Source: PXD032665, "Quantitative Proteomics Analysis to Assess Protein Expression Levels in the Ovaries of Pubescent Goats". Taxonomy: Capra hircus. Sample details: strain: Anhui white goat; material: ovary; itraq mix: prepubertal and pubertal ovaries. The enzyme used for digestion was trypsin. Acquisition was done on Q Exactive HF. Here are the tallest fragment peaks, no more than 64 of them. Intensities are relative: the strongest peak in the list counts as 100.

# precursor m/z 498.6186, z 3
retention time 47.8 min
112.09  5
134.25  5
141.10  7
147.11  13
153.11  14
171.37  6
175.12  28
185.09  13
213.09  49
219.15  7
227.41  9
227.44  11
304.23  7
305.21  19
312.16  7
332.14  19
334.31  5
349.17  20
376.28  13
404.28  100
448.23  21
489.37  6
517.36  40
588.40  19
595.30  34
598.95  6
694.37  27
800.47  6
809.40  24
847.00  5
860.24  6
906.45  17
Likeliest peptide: [+304.2054]-VIAPDVFVC[+71.0371]R
Match confidence: 0.90
Modified residues: an iTRAQ 8-plex tag on the N-terminus and propionamide on C9; Chemical formula: C61[13C]7H112N17[15N]O17S; Calculated mass: 1492.8379 Da; Error: -2.6 ppm; Backbone bonds with an ion: 9 of 9; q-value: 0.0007; Measured neutral mass: 1492.834 Da; Order taken from the database: none
Marked peaks: 404.28 b1 | 213.09 internal PD | 517.36 b2 | 595.30 y4 | 175.12 y1 | 694.37 y5 | 809.40 y6 | 448.23 y3 | 349.17 y2 | 332.14 y2-NH3 | 588.40 b3 | 906.45 y7 | 185.09 internal PD-CO | 376.28 a1 | 312.16 internal PDV | 489.37 a2 | 112.09 Imm-R-NH3